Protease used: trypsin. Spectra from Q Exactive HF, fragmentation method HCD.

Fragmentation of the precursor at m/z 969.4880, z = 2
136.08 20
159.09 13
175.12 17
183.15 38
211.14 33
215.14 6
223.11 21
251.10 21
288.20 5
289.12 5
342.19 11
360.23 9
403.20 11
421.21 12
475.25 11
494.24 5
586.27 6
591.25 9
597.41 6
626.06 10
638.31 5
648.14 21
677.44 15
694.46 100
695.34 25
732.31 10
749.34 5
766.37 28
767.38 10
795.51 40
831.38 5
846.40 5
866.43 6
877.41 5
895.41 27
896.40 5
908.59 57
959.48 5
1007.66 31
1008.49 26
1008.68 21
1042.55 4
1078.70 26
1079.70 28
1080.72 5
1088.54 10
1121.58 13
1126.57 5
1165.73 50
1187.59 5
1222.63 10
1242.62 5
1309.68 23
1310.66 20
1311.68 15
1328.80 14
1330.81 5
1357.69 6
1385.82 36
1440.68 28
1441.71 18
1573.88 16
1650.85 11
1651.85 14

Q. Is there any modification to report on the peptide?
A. No, nothing to report.

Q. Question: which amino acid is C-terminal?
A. Lysine, i.e. K.

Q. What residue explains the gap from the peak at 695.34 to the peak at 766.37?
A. A difference of 71.03 is observed; it matches alanine (A), residue mass 71.04.

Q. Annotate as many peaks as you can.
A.
1440.68 y13
766.37 y7
895.41 y8
1008.49 y9
695.34 y6
1309.68 y12
136.08 immonium Y
1651.85 y15 isotope
159.09 immonium W
1121.58 y10
342.19 int(PIM)
1650.85 y15
475.25 y4
1222.63 y11
360.23 y3
638.31 y5
877.41 y8-H2O
749.34 y7-NH3

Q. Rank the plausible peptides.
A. WTPIMSTLLEAGYDNVK
Confidence: confident

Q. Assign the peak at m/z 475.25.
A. mz=475.25; ion=y4; description=the last 4 residues (DNVK), charge 1+

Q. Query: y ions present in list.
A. y3, y4, y5, y6, y7, y8, y9, y10, y11, y12, y13 and y15.

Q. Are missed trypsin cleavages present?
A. None.

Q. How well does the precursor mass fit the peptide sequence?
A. We calculate m/z 969.4875, so the error is +0.5 ppm.